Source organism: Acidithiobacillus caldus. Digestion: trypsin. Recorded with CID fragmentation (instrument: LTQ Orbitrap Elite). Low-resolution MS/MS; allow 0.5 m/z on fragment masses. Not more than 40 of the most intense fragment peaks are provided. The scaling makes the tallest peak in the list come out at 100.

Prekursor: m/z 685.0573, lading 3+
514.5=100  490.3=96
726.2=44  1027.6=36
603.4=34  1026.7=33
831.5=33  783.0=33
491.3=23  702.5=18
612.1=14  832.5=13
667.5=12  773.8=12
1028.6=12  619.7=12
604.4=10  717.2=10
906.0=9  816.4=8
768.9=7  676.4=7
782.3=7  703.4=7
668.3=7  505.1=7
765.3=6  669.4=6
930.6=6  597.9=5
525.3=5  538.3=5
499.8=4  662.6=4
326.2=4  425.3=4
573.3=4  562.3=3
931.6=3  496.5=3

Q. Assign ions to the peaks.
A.
m/z 490.3: y4
m/z 603.4: y5
m/z 702.5: y6
m/z 831.5: y7
m/z 930.6: y8
m/z 1027.6: y9
m/z 514.5: y9++
m/z 619.7: y11++
m/z 906.0: y17++
m/z 525.3: b5
m/z 816.4: b8
m/z 1026.7: b10
m/z 612.1: b12++
m/z 676.4: b13++
m/z 726.2: b14++
m/z 667.5: b13-H2O++
m/z 717.2: b14-H2O++
m/z 773.8: b15-H2O++
m/z 491.3: y4 M+1
m/z 604.4: y5 M+1
m/z 703.4: y6 M+1
m/z 832.5: y7 M+1
m/z 931.6: y8 M+1
m/z 1028.6: y9 M+1

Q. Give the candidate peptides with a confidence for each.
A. DKPALGSFPLPVEVIPFAR
Confidence: 0.99

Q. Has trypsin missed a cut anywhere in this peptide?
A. Zero missed sites.

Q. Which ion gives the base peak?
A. m/z 514.5 represents y9++, namely the last 9 residues (PVEVIPFAR), charge 2+.

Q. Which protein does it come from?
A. Ribose-5-phosphate isomerase A (rpiA, A0A1E7YMQ5), residues 122 to 140.